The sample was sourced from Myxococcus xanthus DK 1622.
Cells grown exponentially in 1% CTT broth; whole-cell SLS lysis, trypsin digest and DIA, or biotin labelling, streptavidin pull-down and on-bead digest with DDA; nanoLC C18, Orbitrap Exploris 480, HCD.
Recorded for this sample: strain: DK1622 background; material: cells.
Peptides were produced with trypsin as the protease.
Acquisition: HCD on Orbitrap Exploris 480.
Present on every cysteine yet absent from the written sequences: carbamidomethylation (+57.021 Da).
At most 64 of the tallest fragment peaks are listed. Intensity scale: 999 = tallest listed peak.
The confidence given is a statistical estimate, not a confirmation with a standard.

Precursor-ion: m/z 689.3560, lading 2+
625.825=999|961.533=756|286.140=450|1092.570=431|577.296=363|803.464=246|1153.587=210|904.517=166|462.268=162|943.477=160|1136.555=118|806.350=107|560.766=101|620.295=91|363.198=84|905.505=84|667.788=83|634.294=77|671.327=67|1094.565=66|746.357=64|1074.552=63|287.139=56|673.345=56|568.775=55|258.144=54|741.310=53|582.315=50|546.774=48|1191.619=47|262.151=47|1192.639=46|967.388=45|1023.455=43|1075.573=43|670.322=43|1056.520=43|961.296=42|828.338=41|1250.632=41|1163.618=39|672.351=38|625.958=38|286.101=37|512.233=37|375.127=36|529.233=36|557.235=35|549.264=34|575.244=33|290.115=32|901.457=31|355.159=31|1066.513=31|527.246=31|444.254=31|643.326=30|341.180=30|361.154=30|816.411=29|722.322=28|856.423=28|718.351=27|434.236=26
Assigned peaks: 258.14 (a3), 262.15 (y2), 286.14 (b3), 290.12 (internal-MGT), 363.20 (y3), 444.25 (y4-H2O), 462.27 (y4), 557.24 (b6-H2O), 575.24 (b6), 577.30 (y5), 670.32 (b7-H2O), 673.35 (y6-NH3), 803.46 (y7), 904.52 (y8), 961.53 (y9), 1074.55 (y10-H2O), 1092.57 (y10)
Proposed peptides:
1. GEVMGTLLDVTSR - almost certain, 99%
Modifications: none; Elemental formula: C57H100N16O21S; Calculated monoisotopic mass: 1376.6970 Da; Mass error: +0.3 ppm; Backbone bonds with an ion: 8 of 12; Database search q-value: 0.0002; Observed mass: 1376.697 Da; Order taken from the database: G1-V3, S12-R13